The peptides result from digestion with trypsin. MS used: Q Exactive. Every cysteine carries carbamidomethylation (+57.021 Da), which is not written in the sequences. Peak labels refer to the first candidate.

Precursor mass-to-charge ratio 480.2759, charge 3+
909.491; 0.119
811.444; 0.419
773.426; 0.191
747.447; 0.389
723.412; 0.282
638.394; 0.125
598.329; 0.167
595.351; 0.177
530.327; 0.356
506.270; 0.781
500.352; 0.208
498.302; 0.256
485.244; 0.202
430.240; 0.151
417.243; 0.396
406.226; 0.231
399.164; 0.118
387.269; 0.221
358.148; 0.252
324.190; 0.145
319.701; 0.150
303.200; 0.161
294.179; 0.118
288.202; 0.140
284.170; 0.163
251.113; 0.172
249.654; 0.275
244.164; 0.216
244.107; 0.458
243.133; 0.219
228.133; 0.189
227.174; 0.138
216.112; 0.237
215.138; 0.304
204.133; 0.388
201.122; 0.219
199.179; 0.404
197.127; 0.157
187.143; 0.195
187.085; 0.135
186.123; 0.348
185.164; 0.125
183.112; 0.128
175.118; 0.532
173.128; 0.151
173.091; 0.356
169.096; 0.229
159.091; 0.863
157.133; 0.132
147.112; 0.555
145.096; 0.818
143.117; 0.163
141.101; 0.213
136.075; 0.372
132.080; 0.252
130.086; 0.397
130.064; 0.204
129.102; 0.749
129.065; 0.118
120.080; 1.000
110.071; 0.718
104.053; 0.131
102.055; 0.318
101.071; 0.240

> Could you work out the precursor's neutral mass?
Mass (neutral) 1437.806 Da, computed as (m/z − 1.00728) × 3.

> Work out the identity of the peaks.
- y1, 147.112
- y2, 204.133
- y3, 303.200
- y4, 417.243
- y5, 530.327
- y7, 773.426
- b2, 227.174
- b4, 498.302
- b4(2+), 249.654
- b5, 595.351
- b7, 723.412
- b8, 909.491
- y1-H2O, 129.102
- y1-NH3, 130.086
- y2-H2O, 186.123
- a2, 199.179
- Imm-W, 159.091

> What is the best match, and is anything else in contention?
IIRDPAGWLNVGK, probability 0.99

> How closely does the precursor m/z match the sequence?
From the calculated m/z, 480.2770, an error of -2.3 ppm follows.